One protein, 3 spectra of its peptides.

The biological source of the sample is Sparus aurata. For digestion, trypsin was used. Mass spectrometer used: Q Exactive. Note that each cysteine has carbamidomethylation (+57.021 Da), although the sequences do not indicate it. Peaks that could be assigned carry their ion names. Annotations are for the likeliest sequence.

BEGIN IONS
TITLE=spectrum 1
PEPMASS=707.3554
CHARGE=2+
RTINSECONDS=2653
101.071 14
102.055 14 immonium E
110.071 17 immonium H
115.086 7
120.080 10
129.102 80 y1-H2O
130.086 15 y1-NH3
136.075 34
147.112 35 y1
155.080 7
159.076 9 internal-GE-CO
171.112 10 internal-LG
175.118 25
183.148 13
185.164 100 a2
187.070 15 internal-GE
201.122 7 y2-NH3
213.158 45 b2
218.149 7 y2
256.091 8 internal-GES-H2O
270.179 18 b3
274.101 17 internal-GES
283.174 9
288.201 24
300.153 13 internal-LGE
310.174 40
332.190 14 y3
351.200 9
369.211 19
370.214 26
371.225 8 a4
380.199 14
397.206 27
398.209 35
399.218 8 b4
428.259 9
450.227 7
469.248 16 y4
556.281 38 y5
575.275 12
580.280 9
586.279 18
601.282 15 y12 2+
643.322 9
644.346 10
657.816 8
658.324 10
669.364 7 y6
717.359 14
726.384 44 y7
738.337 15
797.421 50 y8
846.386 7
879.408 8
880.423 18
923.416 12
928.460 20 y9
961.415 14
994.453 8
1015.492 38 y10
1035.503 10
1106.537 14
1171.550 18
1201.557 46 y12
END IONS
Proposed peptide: VLGESMAGISHNAK (fairly high)

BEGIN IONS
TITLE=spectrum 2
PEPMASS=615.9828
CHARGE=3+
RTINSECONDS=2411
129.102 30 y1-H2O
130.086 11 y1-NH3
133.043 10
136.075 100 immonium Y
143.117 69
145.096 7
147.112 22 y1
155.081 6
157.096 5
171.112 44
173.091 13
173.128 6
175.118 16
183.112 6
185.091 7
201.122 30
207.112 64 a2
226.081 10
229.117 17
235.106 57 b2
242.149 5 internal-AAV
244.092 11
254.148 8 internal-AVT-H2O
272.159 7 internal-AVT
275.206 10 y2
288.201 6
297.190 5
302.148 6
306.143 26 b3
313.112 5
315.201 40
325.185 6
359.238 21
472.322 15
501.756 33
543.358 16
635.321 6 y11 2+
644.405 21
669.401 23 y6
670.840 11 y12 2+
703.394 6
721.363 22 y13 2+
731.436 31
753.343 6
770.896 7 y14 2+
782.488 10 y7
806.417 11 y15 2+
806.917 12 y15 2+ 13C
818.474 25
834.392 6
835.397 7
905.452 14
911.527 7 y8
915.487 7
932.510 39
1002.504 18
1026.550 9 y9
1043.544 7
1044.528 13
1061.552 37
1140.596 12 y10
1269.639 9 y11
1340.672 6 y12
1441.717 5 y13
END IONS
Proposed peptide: YAAVTAENDEIGSHIKK (high)

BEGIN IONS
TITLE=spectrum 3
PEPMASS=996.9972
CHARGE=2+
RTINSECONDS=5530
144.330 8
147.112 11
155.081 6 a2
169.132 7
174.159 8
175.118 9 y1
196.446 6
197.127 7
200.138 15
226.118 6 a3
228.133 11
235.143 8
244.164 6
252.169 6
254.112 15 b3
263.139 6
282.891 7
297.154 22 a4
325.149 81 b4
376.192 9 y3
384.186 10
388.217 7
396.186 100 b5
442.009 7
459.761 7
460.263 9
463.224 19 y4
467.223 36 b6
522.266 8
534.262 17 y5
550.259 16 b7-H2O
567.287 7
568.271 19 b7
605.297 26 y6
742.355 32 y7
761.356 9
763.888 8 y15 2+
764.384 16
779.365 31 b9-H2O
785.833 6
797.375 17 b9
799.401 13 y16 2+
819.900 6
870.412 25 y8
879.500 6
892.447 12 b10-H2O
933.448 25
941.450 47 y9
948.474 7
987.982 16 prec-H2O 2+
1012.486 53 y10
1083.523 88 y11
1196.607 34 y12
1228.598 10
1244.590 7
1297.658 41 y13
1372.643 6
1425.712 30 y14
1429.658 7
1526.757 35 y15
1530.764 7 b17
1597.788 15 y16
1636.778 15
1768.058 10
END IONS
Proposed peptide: [Gln->pyro-Glu]-QAAAAATQTIAAAQHAASSNR (high)

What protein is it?
Talin 1 (TLN1, A0A671YKR0).